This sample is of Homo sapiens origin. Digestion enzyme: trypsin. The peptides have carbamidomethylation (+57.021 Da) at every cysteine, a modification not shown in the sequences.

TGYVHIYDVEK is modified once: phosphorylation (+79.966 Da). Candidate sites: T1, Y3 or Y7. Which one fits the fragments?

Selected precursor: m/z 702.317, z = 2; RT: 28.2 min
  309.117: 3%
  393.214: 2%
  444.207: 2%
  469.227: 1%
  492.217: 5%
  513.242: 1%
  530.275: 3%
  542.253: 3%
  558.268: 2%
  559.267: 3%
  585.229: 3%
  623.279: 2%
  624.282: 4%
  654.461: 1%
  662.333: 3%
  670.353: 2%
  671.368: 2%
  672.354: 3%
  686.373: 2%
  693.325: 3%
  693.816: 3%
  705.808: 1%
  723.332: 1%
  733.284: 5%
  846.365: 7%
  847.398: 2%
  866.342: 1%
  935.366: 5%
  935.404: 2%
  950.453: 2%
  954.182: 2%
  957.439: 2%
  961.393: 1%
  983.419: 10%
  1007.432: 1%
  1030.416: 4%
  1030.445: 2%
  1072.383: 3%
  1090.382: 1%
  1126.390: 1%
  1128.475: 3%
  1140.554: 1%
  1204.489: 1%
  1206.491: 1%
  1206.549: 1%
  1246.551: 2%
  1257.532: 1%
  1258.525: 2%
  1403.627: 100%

The modification is assigned to Y7: TGYVHIY[+79.9663]DVEK. Ion evidence (y7++ at 492.217, y6 at 846.365 and y7 at 983.419) fits Y7, not Y3. Localization to Y7 is in line with y7++ at 492.217, y6 at 846.365 and y7 at 983.419; localization to T1 is not.

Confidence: high, 99%
Ion assignments: 733.284 y5, 846.365 y6, 983.419 y7, 492.217 y7++, 623.279 y9++, 558.268 b5, 1128.475 b9, 1257.532 b10, 530.275 a5, 693.816 precursor-NH3++, 1403.627 precursor